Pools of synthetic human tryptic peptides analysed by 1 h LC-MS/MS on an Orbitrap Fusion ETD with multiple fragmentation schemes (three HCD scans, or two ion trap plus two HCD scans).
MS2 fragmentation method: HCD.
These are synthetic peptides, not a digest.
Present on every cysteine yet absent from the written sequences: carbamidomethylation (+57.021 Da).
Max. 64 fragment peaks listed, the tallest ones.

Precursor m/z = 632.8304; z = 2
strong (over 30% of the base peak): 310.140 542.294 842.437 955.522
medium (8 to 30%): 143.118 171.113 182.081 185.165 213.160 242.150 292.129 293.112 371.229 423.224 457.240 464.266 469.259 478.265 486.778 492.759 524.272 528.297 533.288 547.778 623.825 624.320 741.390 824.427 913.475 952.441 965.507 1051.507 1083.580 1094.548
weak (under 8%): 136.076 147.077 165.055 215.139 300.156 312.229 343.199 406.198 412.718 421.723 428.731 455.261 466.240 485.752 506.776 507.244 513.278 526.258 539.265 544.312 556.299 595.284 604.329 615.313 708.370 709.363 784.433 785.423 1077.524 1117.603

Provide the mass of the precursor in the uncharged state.
1263.646 Da, the result of (m/z minus 1.00728) times 2.

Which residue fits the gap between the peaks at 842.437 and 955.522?
The peaks are 113.085 apart, matching leucine or isoleucine (L/I) with residue mass 113.084.

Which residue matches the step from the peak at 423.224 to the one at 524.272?
Gap: 101.048 | Match: threonine (T) | Residue mass: 101.048

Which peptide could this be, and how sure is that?
AVEGRDLTLQY (prob. 99%)

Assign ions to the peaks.
542.294 is b10^2, 955.522 is b9, 310.140 is y2, 842.437 is b8, 171.113 is b2, 292.129 is y2-H2O, 478.265 is b9^2, 1083.580 is b10, 293.112 is y2-NH3, 741.390 is b7, 182.081 is y1, 469.259 is b9-H2O^2, 624.320 is parent-NH3^2, 143.118 is a2, 242.150 is internal-LQ, 1094.548 is y9, 533.288 is b10-H2O^2, 423.224 is y3, 623.825 is parent-H2O^2, 547.778 is y9^2, 965.507 is y8, 524.272 is y4, 824.427 is b8-H2O, 406.198 is y3-NH3, 421.723 is b8^2, 300.156 is b3, 136.076 is Y immonium, 343.199 is internal-TLQ, 1077.524 is y9-NH3, 513.278 is b5, 412.718 is b8-H2O^2, 539.265 is y9-NH3^2, 215.139 is internal-LT, 507.244 is y4-NH3